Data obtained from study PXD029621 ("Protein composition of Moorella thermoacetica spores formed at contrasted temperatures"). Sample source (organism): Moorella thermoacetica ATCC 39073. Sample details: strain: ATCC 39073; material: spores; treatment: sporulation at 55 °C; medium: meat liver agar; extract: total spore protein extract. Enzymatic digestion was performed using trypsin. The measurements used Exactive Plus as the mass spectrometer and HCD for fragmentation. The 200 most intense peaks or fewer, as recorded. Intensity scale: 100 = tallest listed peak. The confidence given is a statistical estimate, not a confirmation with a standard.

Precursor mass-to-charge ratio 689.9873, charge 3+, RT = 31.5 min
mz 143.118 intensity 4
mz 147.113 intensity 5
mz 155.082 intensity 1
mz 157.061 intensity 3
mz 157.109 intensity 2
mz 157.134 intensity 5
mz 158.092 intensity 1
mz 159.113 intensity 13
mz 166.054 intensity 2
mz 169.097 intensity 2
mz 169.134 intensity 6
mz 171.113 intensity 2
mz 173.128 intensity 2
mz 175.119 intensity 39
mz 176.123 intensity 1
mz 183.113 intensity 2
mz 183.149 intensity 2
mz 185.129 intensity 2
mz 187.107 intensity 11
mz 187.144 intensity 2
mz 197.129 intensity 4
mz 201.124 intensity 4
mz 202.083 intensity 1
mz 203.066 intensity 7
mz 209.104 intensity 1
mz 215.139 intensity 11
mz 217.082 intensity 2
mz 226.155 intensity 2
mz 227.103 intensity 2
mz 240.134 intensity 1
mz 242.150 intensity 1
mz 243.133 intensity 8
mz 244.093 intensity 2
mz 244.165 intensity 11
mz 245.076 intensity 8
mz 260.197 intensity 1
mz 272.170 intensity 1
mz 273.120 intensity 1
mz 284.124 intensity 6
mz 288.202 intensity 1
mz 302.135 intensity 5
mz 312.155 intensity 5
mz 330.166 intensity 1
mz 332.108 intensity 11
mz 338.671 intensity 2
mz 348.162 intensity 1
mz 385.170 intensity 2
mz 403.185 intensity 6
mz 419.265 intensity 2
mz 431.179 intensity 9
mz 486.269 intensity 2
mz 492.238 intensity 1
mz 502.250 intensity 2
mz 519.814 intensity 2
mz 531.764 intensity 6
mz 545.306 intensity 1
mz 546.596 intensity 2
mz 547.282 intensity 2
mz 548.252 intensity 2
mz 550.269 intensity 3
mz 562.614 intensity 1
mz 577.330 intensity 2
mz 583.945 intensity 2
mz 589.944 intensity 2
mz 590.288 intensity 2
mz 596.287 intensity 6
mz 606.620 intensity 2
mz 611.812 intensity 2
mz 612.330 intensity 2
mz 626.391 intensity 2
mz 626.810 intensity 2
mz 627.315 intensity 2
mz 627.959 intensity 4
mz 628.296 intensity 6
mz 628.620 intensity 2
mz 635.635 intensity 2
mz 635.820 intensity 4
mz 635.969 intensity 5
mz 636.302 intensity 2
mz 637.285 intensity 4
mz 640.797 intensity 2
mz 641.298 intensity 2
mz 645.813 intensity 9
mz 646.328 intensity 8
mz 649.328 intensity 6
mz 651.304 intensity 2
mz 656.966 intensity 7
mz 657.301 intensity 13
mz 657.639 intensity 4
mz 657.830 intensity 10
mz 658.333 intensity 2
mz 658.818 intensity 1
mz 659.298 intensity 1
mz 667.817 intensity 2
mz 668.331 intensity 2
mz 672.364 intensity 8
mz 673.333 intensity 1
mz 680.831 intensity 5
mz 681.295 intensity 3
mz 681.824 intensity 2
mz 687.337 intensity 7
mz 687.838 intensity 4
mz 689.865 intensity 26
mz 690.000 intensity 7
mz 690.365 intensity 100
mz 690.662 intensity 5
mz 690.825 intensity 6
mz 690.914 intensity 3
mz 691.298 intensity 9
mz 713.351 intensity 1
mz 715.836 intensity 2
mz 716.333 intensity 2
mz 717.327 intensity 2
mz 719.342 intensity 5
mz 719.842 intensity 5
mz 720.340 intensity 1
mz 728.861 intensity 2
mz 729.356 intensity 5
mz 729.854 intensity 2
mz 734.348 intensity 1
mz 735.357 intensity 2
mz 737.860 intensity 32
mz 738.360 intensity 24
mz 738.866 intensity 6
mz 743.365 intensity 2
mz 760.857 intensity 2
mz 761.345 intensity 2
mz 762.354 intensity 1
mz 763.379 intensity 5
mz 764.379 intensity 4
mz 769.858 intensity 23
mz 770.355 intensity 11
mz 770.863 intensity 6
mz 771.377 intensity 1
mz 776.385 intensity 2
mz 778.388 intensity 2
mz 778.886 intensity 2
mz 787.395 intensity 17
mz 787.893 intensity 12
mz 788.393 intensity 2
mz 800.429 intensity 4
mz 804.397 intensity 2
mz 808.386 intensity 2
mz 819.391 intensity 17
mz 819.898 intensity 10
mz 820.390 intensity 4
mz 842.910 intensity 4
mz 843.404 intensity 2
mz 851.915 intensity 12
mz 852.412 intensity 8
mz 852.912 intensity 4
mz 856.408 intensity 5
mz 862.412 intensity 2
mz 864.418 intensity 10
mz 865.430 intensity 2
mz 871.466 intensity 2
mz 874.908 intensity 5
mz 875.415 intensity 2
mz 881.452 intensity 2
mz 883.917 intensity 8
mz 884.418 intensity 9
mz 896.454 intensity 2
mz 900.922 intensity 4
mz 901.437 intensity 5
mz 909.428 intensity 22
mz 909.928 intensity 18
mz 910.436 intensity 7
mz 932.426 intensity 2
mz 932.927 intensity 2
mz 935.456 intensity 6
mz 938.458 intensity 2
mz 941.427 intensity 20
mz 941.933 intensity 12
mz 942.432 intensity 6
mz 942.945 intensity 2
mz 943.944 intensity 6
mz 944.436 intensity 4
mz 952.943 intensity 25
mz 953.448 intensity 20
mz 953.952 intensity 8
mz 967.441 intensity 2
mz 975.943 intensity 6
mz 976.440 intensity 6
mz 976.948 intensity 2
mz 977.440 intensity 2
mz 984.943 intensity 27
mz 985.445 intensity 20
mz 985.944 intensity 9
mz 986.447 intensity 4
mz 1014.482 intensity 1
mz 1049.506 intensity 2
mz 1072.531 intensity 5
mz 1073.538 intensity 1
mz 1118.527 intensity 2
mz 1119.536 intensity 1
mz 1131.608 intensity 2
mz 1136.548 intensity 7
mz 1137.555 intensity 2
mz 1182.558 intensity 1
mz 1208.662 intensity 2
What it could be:
  VSDEVTM[Oxidation]VEKEEETRDR | firm, 99%
Calculated mass: 2066.9426 Da
Cleavages seen: 12 of 16
Measured neutral mass: 2066.940 Da
Residues whose order the peaks leave open: K10-E12, T14-D16
Peak labels: 175.119 (y1), 338.671 (y5++), 531.764 (y8++), 596.287 (y9++), 645.813 (y10++), 719.342 (y11++), 769.858 (y12++), 819.391 (y13++), 883.917 (y14++), 941.427 (y15++), 627.959 (y15+++), 984.943 (y16++), 656.966 (y16+++), 187.107 (b2), 302.135 (b3), 431.179 (b4), 761.345 (b13++), 157.109 (y1-H2O), 158.092 (y1-NH3), 273.120 (y2-NH3), 687.337 (y11-CH4SO++), 737.860 (y12-CH4SO++), 760.857 (y12-H2O++), 787.395 (y13-CH4SO++), 851.915 (y14-CH4SO++), 874.908 (y14-H2O++), 909.428 (y15-CH4SO++), 932.426 (y15-H2O++), 952.943 (y16-CH4SO++), 975.943 (y16-H2O++), 169.097 (b2-H2O), 284.124 (b3-H2O), 159.113 (a2), 403.185 (a4), 312.155 (internal EVT-H2O), 330.166 (internal EVT), 332.108 (internal SDE), 176.123 (y1 isotope), 628.296 (y15+++ isotope), 657.301 (y16+++ isotope), 657.639 (y16+++ 2nd isotope), 687.838 (y11-CH4SO++ isotope), 719.842 (y11++ isotope), 720.340 (y11++ 2nd isotope), 738.360 (y12-CH4SO++ isotope), 738.866 (y12-CH4SO++ 2nd isotope), 770.355 (y12++ isotope), 770.863 (y12++ 2nd isotope), 787.893 (y13-CH4SO++ isotope), 788.393 (y13-CH4SO++ 2nd isotope), 819.898 (y13++ isotope), 852.412 (y14-CH4SO++ isotope), 852.912 (y14-CH4SO++ 2nd isotope), 875.415 (y14-H2O++ isotope), 884.418 (y14++ isotope), 909.928 (y15-CH4SO++ isotope), 910.436 (y15-CH4SO++ 2nd isotope), 932.927 (y15-H2O++ isotope), 941.933 (y15++ isotope), 942.432 (y15++ 2nd isotope), 953.448 (y16-CH4SO++ isotope), 953.952 (y16-CH4SO++ 2nd isotope), 976.440 (y16-H2O++ isotope), 976.948 (y16-H2O++ 2nd isotope), 985.445 (y16++ isotope), 985.944 (y16++ 2nd isotope), 986.447 (y16++ 3rd isotope)